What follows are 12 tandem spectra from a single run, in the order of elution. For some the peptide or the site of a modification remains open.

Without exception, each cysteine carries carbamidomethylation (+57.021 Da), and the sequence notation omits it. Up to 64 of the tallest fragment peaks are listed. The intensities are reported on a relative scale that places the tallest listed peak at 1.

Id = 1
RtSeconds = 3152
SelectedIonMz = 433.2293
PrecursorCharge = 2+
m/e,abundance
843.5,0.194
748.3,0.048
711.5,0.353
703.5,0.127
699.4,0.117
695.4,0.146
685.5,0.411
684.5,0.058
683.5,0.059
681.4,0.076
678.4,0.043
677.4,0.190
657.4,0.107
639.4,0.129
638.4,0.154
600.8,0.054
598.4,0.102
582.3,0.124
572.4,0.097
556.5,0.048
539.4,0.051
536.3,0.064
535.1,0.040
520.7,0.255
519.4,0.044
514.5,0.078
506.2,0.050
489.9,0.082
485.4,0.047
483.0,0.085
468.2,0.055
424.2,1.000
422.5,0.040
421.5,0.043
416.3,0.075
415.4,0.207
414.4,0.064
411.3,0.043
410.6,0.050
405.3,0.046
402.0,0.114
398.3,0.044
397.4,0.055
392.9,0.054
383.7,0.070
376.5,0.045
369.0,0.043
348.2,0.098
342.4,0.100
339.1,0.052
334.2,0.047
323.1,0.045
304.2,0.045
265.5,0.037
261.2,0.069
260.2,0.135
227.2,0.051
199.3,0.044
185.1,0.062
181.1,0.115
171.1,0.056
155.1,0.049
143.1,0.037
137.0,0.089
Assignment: unidentified

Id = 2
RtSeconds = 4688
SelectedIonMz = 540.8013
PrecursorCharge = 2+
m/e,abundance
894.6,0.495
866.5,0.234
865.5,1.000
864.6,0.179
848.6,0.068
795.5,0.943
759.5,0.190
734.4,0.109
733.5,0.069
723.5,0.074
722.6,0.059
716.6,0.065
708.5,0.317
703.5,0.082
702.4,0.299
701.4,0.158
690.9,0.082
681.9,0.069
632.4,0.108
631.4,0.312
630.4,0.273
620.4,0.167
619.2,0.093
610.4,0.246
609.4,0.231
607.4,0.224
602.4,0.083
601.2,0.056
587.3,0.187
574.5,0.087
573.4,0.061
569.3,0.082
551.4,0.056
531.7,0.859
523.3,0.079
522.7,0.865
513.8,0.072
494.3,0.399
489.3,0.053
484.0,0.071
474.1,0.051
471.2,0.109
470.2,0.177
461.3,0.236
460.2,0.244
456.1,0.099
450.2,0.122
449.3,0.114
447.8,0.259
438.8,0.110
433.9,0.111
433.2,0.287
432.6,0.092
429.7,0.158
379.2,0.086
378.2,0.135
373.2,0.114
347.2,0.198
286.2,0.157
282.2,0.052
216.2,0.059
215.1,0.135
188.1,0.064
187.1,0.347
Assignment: GEVSTLFTVK (near certain, 99%)
Taxon: Staphylococcus aureus
Peak annotations: 347.2 -> y3 +TVK; 494.3 -> y4 +F; 607.4 -> y5 +L; 708.5 -> y6 +T; 795.5 -> y7 +S; 894.6 -> y8 +V; 447.8 -> y8(2+); 187.1 -> b2 +GE; 286.2 -> b3 +V; 373.2 -> b4 +S; 474.1 -> b5 +T; 587.3 -> b6 +L; 734.4 -> b7 +F; 569.3 -> b6-18; 531.7 -> precursor-18(2+)

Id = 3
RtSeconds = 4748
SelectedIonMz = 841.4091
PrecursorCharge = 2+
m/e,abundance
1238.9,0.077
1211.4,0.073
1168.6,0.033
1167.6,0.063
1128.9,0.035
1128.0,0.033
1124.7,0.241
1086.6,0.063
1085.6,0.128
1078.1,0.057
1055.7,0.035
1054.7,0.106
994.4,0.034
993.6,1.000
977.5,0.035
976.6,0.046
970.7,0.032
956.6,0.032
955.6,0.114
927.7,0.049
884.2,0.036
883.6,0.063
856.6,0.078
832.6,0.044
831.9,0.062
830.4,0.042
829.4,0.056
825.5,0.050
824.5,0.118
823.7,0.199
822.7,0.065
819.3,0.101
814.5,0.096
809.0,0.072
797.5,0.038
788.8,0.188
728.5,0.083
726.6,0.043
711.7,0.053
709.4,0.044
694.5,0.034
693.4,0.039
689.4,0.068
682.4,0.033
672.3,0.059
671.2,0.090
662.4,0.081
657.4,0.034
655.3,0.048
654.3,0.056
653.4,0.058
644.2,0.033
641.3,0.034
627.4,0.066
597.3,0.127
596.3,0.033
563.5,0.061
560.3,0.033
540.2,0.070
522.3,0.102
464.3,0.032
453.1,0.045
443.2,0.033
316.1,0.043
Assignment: EINNSMPAYVVDTTK (near certain, 99%)
Taxon: Staphylococcus aureus
Peak annotations: 464.3 -> y4; 662.4 -> y6 +VV; 993.6 -> y9 +PAY; 1124.7 -> y10 +M; 689.4 -> b6; 976.6 -> y9-17; 597.3 -> y11-18(2+); 540.2 -> b5-18; 671.2 -> b6-18; 443.2 -> a4; 977.5 -> y9-17 iso1

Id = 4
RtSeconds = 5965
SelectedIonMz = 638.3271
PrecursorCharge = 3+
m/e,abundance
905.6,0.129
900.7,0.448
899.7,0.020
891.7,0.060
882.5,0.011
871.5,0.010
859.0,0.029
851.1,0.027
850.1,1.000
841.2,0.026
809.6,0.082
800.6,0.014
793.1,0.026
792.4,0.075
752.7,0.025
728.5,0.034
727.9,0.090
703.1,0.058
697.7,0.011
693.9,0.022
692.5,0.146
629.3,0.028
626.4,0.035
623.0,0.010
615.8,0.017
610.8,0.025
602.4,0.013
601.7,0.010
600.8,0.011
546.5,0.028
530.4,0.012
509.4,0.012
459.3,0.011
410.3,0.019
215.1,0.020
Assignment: ITDEAYETFLKNEIAR (near certain, 99%)
Taxon: Staphylococcus aureus
Peak annotations: 546.5 -> y9(2+); 610.8 -> y10(2+) +E; 692.5 -> y11(2+) +Y; 727.9 -> y12(2+) +A; 792.4 -> y13(2+) +E; 850.1 -> y14(2+) +D; 900.7 -> y15(2+) +T; 215.1 -> b2 +IT

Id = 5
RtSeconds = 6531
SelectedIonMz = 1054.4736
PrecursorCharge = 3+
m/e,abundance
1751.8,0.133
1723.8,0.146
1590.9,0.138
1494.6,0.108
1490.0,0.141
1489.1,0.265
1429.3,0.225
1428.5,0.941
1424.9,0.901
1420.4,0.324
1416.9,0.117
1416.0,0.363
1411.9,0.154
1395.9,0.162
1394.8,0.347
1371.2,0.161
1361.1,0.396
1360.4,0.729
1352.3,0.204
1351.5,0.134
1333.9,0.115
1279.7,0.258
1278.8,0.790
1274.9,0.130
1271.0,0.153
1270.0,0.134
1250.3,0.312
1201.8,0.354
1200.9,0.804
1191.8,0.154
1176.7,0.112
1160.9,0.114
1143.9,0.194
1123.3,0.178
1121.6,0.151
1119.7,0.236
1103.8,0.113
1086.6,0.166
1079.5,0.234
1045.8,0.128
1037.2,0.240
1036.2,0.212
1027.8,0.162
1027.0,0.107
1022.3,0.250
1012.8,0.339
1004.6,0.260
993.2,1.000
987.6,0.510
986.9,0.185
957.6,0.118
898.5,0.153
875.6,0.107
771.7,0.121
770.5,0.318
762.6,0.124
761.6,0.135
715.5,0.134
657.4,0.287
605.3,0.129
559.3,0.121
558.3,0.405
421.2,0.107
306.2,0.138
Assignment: ALKEYGVDEDQYSNEDEMFQLVHDMR (likely, 70%) or ALKEYGVNEDQYSNEDEMFQLVHDMR with an M+1 precursor (long shot, 20%)
Another sequence also explains some of the peaks.
Peak annotations for the first candidate: 306.2 -> y2 +MR; 421.2 -> y3 +D; 558.3 -> y4 +H; 657.4 -> y5 +V; 770.5 -> y6 +L; 898.5 -> y7 +Q; 1176.7 -> y9 +MF; 1420.4 -> y11 +DE; 957.6 -> y15(2+); 1143.9 -> y18(2+) +EDQ; 1200.9 -> y19(2+) +D; 1250.3 -> y20(2+) +V; 1278.8 -> y21(2+) +G; 1360.4 -> y22(2+) +Y; 1424.9 -> y23(2+) +E; 1489.1 -> y24(2+) +K; 605.3 -> b5; 761.6 -> b7 +GV; 1411.9 -> b12; 1371.2 -> b23(2+); 1428.5 -> b24(2+) +D; 1494.6 -> b25(2+) +M; 1723.8 -> b15-18; 993.2 -> y24(3+) or b17(2+); 559.3 -> y4 iso1; 771.7 -> y6 iso1

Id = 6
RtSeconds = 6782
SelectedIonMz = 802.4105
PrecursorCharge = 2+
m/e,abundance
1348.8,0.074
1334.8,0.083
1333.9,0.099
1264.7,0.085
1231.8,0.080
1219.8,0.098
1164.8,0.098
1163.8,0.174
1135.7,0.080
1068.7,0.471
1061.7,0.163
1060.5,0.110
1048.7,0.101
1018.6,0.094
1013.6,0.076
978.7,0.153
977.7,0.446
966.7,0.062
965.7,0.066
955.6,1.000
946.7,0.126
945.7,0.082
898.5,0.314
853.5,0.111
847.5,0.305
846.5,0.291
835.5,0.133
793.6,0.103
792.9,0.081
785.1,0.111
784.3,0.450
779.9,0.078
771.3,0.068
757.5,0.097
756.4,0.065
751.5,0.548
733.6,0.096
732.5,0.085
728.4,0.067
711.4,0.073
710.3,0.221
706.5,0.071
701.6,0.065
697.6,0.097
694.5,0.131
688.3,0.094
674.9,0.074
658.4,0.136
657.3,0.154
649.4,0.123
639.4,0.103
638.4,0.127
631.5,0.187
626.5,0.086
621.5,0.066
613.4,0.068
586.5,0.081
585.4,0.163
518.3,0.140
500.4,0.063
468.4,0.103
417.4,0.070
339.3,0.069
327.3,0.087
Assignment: ALTSYLGFGNYELR (near certain, 99%)
Taxon: Staphylococcus aureus
Peak annotations: 417.4 -> y3 +ELR; 694.5 -> y5 +NY; 751.5 -> y6 +G; 898.5 -> y7 +F; 955.6 -> y8 +G; 1068.7 -> y9 +L; 1231.8 -> y10 +Y; 649.4 -> b6; 706.5 -> b7 +G; 853.5 -> b8 +F; 701.6 -> y12-18(2+); 518.3 -> b5-18; 631.5 -> b6-18; 835.5 -> b8-18; 621.5 -> a6; 793.6 -> precursor-18(2+)

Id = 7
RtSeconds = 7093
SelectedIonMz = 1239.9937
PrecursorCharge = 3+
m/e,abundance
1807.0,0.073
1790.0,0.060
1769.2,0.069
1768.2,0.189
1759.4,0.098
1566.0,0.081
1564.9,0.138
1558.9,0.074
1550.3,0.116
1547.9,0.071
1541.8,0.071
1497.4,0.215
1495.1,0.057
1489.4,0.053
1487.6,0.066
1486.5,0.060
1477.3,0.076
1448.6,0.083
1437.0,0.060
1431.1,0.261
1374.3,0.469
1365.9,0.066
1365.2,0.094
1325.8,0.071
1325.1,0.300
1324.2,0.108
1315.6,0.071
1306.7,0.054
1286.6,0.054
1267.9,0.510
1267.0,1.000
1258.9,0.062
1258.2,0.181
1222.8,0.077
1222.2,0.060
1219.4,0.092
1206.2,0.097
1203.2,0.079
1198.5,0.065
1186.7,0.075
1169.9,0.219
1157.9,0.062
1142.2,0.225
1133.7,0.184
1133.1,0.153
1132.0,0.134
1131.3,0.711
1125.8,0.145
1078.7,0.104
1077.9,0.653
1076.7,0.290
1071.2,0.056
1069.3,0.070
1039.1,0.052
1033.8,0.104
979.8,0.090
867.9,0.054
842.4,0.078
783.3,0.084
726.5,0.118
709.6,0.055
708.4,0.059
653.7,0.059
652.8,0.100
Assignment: LVDFQQQIVDHIQPVKQEFIPVERDEALVER (very likely, 90%)
Taxon: Staphylococcus aureus
Peak annotations: 979.8 -> y16(2+); 1077.9 -> y18(2+) +PV; 1267.0 -> y21(2+) +HIQ; 1324.2 -> y22(2+) +D; 1131.3 -> y28(3+); 1186.7 -> b10; 1564.9 -> b13 +HIQ; 783.3 -> b13(2+); 842.4 -> b7-17; 1306.7 -> b11-17; 1547.9 -> b13-17; 1365.2 -> y23-17(2+) or y23-18(2+); 1566.0 -> b13 iso1

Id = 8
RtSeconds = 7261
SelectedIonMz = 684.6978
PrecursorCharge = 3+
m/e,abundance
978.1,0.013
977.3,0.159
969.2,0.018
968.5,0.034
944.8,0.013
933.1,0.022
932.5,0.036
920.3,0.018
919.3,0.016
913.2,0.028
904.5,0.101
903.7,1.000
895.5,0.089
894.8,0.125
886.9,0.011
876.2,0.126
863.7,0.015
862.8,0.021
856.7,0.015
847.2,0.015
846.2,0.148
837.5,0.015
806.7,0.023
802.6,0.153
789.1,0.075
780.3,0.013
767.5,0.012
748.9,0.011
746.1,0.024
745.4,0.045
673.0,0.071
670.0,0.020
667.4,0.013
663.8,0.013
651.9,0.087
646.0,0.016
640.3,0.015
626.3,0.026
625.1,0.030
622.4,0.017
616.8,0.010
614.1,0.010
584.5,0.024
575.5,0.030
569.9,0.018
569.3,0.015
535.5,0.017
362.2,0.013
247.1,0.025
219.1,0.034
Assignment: VFDNSQLVAEYAADIIRK (very likely, 90%)
Taxon: Staphylococcus aureus
Peak annotations: 575.5 -> y10(2+); 745.4 -> y13(2+) +QLV; 789.1 -> y14(2+) +S; 846.2 -> y15(2+) +N; 903.7 -> y16(2+) +D; 977.3 -> y17(2+) +F; 651.9 -> y17(3+); 247.1 -> b2 +VF; 932.5 -> y8-17; 219.1 -> a2; 894.8 -> y16-18(2+) or y16-17(2+)

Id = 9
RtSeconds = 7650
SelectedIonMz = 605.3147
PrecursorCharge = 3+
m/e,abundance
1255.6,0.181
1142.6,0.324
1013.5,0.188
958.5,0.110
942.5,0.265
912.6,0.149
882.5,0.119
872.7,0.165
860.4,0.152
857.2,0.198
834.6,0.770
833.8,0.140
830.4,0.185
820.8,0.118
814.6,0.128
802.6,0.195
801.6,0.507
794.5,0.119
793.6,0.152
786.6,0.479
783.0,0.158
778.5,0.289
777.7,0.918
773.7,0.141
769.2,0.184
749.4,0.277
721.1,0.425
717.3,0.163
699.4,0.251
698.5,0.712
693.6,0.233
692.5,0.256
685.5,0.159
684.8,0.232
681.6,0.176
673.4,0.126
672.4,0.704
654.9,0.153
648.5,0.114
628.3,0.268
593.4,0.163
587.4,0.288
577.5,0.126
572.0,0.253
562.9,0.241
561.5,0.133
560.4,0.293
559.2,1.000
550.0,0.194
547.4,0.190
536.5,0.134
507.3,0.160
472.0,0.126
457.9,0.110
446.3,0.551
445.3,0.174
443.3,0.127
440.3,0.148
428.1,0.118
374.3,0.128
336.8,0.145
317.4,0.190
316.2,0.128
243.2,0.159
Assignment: LEMPQVDEAELLEGLK (near certain, 99%)
Taxon: Staphylococcus aureus
Peak annotations: 317.4 -> y3 +GLK; 446.3 -> y4 +E; 336.8 -> y6(2+) +LL; 801.6 -> y7 +E; 872.7 -> y8 +A; 721.1 -> y13(2+); 786.6 -> y14(2+) +M; 243.2 -> b2 +LE; 374.3 -> b3 +M; 698.5 -> b6 +PQV; 942.5 -> b8 +DE; 472.0 -> b8(2+); 1013.5 -> b9 +A; 507.3 -> b9(2+); 1142.6 -> b10 +E; 572.0 -> b10(2+); 1255.6 -> b11 +L; 628.3 -> b11(2+); 684.8 -> b12(2+) +L; 749.4 -> b13(2+) +E; 834.6 -> b15(2+) +GL; 562.9 -> b10-18(2+); 443.3 -> a4; 559.2 -> y10(2+) or y5; 672.4 -> y6 or y12(2+); 777.7 -> b14(2+) or y14-18(2+); 699.4 -> b6 iso1; 802.6 -> y7 iso1

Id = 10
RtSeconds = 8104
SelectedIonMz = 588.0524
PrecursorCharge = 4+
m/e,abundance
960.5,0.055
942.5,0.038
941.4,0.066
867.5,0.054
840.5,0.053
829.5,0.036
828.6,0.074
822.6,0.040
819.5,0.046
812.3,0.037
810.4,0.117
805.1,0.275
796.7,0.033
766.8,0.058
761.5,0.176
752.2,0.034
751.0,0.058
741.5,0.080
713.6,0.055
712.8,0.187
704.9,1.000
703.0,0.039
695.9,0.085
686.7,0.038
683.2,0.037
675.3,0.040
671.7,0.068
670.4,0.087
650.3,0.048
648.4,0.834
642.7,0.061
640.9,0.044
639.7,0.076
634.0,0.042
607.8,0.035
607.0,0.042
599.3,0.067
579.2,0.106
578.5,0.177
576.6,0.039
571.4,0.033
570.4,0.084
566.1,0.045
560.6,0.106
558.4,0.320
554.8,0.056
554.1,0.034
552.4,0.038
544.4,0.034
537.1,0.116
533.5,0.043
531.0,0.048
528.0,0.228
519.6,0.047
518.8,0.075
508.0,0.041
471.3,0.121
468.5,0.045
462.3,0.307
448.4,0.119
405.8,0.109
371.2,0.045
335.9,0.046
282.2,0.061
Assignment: no confident match

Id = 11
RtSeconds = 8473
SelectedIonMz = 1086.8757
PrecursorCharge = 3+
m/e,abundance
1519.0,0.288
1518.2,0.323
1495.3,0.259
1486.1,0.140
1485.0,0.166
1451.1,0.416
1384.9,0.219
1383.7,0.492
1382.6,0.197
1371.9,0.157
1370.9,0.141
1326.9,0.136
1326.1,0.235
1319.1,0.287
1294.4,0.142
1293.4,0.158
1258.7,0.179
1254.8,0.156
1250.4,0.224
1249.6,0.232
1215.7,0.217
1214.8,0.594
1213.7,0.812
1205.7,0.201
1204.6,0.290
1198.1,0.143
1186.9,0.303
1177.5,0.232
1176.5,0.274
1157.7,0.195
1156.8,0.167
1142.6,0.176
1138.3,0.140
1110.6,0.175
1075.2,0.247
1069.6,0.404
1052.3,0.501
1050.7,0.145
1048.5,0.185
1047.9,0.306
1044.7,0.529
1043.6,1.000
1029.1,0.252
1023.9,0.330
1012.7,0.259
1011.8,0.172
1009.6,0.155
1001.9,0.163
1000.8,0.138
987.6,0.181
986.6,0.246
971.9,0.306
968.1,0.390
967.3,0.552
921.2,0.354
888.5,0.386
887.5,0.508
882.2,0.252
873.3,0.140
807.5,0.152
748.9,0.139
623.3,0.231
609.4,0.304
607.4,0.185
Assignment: SHGDLIKDFEDINYDLGIGLGVYDIHSPR (near certain, 99%)
Taxon: Staphylococcus aureus
Peak annotations: 609.4 -> y5; 887.5 -> y7 +YD; 986.6 -> y8 +V; 1043.6 -> y9 +G; 1213.7 -> y11 +GL; 607.4 -> y11(2+); 1383.7 -> y13 +GI; 748.9 -> y14(2+) +L; 1001.9 -> y18(2+); 1254.8 -> y22(2+); 1518.2 -> y27(2+); 623.3 -> b6; 1142.6 -> b10; 882.2 -> b15(2+); 967.3 -> b17(2+) +LG; 1023.9 -> b18(2+) +I; 1052.3 -> b19(2+) +G; 1186.9 -> b22(2+) +LGV; 1382.6 -> b25(2+) +YDI; 1451.1 -> b26(2+) +H; 987.6 -> y8 iso1; 1044.7 -> y9 iso1; 1214.8 -> y11 iso1; 1384.9 -> y13 iso1

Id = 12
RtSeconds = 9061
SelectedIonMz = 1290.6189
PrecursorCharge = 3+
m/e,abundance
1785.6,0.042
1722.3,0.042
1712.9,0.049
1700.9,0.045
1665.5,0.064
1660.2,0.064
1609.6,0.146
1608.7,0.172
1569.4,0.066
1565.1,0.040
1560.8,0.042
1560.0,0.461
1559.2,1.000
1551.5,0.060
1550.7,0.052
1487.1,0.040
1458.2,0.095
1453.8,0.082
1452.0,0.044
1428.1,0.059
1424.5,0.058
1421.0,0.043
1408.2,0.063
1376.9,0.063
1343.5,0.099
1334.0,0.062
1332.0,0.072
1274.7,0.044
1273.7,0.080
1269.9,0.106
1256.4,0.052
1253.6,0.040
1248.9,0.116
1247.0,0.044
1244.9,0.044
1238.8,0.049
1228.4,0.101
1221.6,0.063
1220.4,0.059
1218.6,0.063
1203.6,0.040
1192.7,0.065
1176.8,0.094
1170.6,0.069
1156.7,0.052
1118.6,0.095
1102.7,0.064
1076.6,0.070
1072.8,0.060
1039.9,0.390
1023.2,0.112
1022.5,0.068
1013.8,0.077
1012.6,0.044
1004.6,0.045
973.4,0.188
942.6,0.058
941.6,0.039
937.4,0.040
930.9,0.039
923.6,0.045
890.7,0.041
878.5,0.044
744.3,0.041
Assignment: unknown

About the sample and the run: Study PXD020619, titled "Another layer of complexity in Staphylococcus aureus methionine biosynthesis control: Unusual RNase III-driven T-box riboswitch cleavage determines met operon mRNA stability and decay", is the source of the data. The sample analysed here came from Staphylococcus aureus subsp. aureus str. Newman. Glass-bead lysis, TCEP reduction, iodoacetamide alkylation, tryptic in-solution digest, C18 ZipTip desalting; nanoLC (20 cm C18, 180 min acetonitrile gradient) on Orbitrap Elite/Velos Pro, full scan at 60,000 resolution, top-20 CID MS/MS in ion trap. The proteins were cleaved with trypsin. The technique used to fragment the peptides was CID. Fragments were measured at unit resolution, so match them within 0.5 m/z.